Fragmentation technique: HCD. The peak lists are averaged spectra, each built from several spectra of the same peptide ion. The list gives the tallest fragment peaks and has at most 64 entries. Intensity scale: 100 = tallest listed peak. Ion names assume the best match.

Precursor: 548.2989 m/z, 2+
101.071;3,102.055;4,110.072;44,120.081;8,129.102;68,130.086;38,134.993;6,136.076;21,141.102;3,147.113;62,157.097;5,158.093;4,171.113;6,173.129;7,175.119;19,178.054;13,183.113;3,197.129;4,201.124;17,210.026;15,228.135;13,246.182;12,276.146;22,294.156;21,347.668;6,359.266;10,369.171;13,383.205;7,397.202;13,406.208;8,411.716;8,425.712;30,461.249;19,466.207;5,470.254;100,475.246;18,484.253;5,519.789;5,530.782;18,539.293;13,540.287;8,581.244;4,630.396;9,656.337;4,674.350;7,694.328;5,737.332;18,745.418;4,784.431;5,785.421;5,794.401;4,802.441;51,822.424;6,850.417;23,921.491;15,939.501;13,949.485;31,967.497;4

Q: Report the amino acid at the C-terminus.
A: Lysine (K)

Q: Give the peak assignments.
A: 147.113 y(1), 246.182 y(2), 359.266 y(3), 630.396 y(5), 745.418 y(6), 802.441 y(7), 939.501 y(8), 470.254 y(8)(2+), 519.789 y(9)(2+), 157.097 b(2), 294.156 b(3), 466.207 b(5), 737.332 b(7), 369.171 b(7)(2+), 850.417 b(8), 425.712 b(8)(2+), 949.485 b(9), 475.246 b(9)(2+), 130.086 y(1)-NH3, 784.431 y(7)-H2O, 785.421 y(7)-NH3, 921.491 y(8)-H2O, 461.249 y(8)-H2O(2+), 276.146 b(3)-H2O, 129.102 a(2), 822.424 a(8), 539.293 prec-H2O(2+), 110.072 imm(H)

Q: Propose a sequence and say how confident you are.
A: GVHGDRDLVK
Confidence: almost certain

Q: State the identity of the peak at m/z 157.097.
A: Identity of m/z 157.097: b(2) - the first 2 residues (GV), charge 1+.

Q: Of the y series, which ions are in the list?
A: y1, y2, y3, y5, y6, y7, y8 and y9.